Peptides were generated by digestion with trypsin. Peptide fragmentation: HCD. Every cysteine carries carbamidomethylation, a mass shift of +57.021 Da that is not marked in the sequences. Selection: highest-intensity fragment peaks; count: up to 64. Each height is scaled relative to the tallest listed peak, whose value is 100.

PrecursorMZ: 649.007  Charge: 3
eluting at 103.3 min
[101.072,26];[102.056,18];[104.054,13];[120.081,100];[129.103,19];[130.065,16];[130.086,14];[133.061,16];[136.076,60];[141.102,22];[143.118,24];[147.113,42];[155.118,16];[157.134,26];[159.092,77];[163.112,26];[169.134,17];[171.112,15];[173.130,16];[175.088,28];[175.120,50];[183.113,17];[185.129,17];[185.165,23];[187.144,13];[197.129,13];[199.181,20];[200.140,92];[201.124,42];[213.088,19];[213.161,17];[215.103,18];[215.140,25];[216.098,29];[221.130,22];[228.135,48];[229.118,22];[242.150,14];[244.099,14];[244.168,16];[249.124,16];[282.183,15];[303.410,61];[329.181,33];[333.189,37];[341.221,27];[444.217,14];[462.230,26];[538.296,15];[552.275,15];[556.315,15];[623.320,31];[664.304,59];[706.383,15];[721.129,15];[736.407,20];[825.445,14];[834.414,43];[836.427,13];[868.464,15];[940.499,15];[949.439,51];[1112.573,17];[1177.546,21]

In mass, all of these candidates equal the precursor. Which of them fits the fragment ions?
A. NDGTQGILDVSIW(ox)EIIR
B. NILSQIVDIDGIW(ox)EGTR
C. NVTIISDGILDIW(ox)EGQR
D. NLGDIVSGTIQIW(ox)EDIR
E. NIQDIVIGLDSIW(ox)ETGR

Final answer: B, NILSQIVDIDGIW(ox)EGTR.

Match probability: 0.90
Fragment annotation: {"175.120": "y1 +R", "333.189": "y3 +GT", "462.230": "y4 +E", "664.304": "y5 +W(ox)", "834.414": "y7 +GI", "949.439": "y8 +D", "1177.546": "y10 +DI", "228.135": "b2 +NI", "341.221": "b3 +L", "556.315": "b5 +SQ", "444.217": "y4-H2O", "538.296": "b5-H2O", "200.140": "a2", "329.181": "int LSQ", "101.072": "imm. Q", "102.056": "imm. E", "159.092": "imm. W"}